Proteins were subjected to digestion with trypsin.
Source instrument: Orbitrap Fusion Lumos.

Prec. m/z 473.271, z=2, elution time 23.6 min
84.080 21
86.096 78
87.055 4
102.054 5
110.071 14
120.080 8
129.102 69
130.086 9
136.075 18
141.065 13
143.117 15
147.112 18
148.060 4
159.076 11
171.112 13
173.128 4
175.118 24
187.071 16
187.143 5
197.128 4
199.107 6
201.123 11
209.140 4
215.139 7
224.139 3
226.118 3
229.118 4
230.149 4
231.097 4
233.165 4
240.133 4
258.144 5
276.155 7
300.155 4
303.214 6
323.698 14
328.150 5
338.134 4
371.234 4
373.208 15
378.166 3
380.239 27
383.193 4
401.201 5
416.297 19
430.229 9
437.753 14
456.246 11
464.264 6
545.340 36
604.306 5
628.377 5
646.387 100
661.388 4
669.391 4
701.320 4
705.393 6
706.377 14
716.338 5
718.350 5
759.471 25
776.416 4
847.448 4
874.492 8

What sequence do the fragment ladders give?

Given a precursor m/z of 473.271 and a charge of 2+, the neutral mass equals 944.527 Da.

y series from the C-terminal end, starting value H2O + H+ (19.018):
y1 175.118: +156.100 = R
y2 303.214: +128.096 = K
y3 416.297: +113.083 = L/I
y4 545.340: +129.043 = E
y5 646.387: +101.047 = T
y6 759.471: +113.084 = L/I
y7 874.492: +115.021 = D
From the last y ion to the whole peptide (MH+): 71.04 = A

b series, N-terminal residue first, counted from a proton (1.007):
b ion 187.071: +186.064 = a gap that may be W, or A + D, or E + G (this step gives no order)
b ion 300.155: +113.084 = L/I
b ion 401.201: +101.046 = T

It matches ADITELKR, which is 944.529 Da by calculation. Telling L from I takes more than these masses.

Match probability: 0.99
Fragment ions:
646.387	y5
86.096	imm. L/I
545.340	y4
380.239	y6++
759.471	y6
175.118	y1
84.080	imm. K-NH3
416.297	y3
187.071	b2
373.208	a4
437.753	y7++
323.698	y5++
201.123	int DI-CO
159.076	a2
874.492	y7
215.139	int IT
303.214	y2
464.264	precursor-H2O++
102.054	imm. E
187.143	int IT-CO
628.377	y5-H2O
401.201	b4
197.128	int IT-H2O
231.097	int TE
300.155	b3
371.234	y6-H2O++
383.193	b4-H2O
229.118	int DI